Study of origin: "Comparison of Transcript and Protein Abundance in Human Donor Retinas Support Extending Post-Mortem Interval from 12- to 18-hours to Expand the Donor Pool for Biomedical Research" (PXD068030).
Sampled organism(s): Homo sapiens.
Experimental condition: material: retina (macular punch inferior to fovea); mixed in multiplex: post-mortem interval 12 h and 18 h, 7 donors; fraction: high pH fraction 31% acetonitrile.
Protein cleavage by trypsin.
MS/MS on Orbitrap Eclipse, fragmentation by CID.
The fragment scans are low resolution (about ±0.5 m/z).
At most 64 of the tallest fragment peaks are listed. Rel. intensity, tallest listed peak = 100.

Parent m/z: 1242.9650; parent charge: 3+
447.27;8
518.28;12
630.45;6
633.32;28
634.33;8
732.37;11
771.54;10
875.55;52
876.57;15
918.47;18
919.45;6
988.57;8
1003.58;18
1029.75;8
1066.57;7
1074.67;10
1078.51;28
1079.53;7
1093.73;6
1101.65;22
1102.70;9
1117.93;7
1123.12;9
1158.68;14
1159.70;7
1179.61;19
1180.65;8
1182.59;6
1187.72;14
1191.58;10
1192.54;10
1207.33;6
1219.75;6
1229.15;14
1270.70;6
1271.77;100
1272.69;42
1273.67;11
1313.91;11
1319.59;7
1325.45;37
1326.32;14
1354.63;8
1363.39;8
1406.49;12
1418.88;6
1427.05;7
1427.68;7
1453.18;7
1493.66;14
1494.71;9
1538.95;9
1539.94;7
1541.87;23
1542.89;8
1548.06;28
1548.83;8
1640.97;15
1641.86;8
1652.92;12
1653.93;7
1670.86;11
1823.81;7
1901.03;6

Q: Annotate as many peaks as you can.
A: y4 = 447.27, y5 +A = 518.28, y6 +D = 633.32, y7 +V = 732.37, y8 +W = 918.47, y9 +C[Carbamidomethyl] = 1078.51, y10 +L = 1191.58, y11 +Q = 1319.59, y13 +SS = 1493.66, y20++ = 1123.12, y24++ = 1313.91, y26++ +DL = 1427.68, b3 +[TMTpro]-ILV = 630.45, b6 +QDD = 988.57, b7 +L = 1101.65, b8 +G = 1158.68, b9 +L = 1271.77, b13 = 1652.92, b15 +TF = 1901.03, b22++ = 1325.45, b25++ +C[Carbamidomethyl]WV = 1548.06, b27++ +DA = 1640.97, y22-H2O++ = 1219.75, y26-H2O++ = 1418.88, b25-H2O++ = 1538.95, y6 isotope = 634.33, y8 isotope = 919.45, y9 isotope = 1079.53, b7 isotope = 1102.70, b8 isotope = 1159.70, b9 isotope = 1272.69, y13 isotope = 1494.71, b13 isotope = 1653.93

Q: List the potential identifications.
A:
1) [TMTpro]-ILVQDDLGLPNGLTFDAFSSQLC[Carbamidomethyl]WVDAGTNR (0.99)